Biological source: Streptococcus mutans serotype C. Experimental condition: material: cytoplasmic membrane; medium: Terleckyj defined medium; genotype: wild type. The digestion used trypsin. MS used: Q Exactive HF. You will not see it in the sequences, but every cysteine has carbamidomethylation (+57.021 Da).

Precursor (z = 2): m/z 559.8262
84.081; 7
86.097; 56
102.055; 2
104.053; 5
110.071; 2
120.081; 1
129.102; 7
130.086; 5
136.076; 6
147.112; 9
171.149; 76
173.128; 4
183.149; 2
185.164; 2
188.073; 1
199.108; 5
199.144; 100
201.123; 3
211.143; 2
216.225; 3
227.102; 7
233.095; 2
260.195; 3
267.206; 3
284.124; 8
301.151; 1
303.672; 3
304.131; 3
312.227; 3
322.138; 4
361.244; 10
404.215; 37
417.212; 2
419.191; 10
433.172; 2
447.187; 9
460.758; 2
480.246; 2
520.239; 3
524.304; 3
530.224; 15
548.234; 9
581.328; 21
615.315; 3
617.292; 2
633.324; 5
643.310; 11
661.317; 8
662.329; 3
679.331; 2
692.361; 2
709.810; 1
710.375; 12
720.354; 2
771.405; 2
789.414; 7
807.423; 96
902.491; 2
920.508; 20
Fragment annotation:
147.112: y1
260.195: y2
361.244: y3
524.304: y4
581.328: y5
710.375: y6
807.423: y7
404.215: y7++
920.508: y8
460.758: y8++
199.144: b2
312.227: b3
129.102: y1-H2O
130.086: y1-NH3
692.361: y6-H2O
789.414: y7-H2O
902.491: y8-H2O
171.149: a2
183.149: internal-IP-CO
199.108: internal-PE-CO
211.143: internal-IP
227.102: internal-PE
284.124: internal-PEG
304.131: internal-GYT-H2O
322.138: internal-GYT
447.187: internal-PEGY
548.234: internal-PEGYT
661.317: internal-PEGYTI
84.081: imm. K-NH3
86.097: imm. L/I
102.055: imm. E
136.076: imm. Y
Potential peptides:
#1 VVIPEGYTIK (0.99)
Modified residues: none; Formula: C53H87N11O15; Bonds covered: 8 of 9; Protein: Endolytic murein transglycosylase (mltG, A0AAX1K374); Position in protein: 384-393; Taxon: Streptococcus mutans; Residues whose order the peaks leave open: none